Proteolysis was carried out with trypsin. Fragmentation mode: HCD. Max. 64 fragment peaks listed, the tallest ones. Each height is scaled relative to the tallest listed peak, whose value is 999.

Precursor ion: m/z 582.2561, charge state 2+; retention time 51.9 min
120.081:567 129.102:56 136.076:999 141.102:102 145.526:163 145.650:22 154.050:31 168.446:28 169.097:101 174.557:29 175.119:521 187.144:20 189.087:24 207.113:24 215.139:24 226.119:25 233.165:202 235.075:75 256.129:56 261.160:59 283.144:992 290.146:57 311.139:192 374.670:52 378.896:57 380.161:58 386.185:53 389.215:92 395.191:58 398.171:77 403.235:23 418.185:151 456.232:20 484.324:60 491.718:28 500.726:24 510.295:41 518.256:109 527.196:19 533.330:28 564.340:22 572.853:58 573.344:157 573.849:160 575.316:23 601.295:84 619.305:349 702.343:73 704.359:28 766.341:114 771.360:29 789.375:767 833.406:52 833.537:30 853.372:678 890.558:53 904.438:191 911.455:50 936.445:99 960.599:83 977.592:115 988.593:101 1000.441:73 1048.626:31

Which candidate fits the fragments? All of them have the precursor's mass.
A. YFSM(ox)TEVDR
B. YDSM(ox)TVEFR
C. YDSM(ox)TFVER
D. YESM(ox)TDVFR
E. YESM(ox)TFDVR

Best fit: A
How many b and y ions does each candidate match? 11 for A, 3 for B, 4 for C, 3 for D and 4 for E.

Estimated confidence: 0.99
Fragment assignments: 120.08: imm. F | 136.08: imm. Y | 175.12: y1 | 235.08: int(SM(ox)) | 283.14: a2 | 290.15: y2 | 311.14: b2 | 374.67: y6-H2O 2+ | 380.16: b3-H2O | 389.22: y3 | 398.17: b3 | 418.19: y7-H2O 2+ | 491.72: y8-H2O 2+ | 500.73: y8 2+ | 518.26: y4 | 527.20: b4-H2O | 601.30: y5-H2O | 619.31: y5 | 702.34: y6-CH4SO | 766.34: y6 | 789.38: y7-CH4SO | 853.37: y7 | 936.45: y8-CH4SO | 1000.44: y8